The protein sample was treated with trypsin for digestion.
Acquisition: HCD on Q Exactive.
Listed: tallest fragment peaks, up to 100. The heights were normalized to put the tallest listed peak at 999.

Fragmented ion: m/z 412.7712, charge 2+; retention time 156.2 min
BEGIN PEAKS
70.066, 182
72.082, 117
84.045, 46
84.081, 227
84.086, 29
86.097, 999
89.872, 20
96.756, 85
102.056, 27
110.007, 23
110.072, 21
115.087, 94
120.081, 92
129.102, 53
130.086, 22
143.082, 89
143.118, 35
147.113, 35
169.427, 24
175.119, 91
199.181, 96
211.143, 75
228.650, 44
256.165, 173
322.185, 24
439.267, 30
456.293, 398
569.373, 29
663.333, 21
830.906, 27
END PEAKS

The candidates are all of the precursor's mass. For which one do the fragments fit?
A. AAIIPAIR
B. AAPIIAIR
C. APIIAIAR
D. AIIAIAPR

Answer A: AAIIPAIR. Looking at matched b and y ions, we get 6 for A, 2 for B, 1 for C and 3 for D.

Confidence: 95%
Peak assignments: 70.07: imm. P, 86.10: imm. L/I, 115.09: a2, 143.08: b2, 175.12: y1, 211.14: int IP, 228.65: y4^2, 256.17: b3, 439.27: y4-17, 456.29: y4, 569.37: y5